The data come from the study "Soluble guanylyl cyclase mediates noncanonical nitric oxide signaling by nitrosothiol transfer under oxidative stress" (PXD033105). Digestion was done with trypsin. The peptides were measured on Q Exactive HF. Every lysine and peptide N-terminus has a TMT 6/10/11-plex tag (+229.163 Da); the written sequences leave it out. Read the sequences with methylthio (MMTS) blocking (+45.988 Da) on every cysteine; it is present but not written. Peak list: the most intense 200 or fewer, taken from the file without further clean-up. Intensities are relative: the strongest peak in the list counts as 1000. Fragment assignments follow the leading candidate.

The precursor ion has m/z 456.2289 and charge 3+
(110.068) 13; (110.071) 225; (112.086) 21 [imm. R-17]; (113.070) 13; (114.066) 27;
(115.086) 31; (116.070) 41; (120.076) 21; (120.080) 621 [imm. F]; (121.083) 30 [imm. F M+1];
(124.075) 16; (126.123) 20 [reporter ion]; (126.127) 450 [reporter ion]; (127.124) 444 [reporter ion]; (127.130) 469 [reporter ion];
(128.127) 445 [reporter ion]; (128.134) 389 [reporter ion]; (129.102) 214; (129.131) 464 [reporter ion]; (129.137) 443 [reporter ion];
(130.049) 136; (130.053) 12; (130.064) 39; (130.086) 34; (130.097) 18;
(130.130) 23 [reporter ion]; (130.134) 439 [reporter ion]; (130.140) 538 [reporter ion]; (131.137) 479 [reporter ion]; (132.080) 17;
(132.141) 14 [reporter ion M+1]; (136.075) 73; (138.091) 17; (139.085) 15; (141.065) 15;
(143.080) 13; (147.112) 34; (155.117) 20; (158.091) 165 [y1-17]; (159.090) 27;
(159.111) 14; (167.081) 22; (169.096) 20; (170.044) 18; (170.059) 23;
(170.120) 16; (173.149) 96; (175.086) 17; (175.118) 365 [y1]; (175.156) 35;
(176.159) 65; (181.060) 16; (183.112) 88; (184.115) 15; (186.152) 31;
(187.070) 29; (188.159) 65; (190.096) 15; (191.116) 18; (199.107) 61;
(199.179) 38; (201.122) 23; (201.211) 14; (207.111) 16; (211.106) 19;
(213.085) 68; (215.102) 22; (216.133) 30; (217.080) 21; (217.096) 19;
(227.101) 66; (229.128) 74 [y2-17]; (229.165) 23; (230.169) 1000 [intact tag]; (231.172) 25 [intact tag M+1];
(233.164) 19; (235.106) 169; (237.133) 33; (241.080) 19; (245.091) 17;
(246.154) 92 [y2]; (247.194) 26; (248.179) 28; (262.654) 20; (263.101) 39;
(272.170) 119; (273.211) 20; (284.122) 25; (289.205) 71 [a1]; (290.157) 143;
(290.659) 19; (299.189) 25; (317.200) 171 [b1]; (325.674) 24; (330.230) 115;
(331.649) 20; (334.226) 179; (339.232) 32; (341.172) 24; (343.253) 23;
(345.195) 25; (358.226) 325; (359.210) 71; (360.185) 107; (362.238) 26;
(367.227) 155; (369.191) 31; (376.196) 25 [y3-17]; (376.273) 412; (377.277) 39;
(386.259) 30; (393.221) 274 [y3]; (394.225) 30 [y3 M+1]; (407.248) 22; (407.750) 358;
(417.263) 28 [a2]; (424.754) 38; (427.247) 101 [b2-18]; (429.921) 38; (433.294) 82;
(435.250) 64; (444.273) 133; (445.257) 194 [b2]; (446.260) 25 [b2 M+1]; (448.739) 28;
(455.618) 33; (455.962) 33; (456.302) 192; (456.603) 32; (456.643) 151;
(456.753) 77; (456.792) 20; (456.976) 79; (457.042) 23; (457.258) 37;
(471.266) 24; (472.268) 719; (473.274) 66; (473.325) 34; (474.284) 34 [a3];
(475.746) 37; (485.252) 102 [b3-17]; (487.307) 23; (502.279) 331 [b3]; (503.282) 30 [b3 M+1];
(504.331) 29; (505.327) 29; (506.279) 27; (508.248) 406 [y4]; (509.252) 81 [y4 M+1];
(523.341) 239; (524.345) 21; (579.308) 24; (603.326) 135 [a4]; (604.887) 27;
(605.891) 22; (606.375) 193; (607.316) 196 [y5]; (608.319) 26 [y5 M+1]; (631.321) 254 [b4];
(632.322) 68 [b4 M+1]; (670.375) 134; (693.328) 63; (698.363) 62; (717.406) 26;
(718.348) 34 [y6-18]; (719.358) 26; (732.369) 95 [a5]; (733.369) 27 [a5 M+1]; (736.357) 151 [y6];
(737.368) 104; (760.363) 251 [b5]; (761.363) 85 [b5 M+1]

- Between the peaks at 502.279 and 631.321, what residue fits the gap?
  The gap amounts to 129.042; the matching residue is glutamate (E) at residue mass 129.043.

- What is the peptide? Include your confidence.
  1) SQGEEVDFAR (confident, 99%)

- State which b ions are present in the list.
  b1, b2, b3, b4 and b5.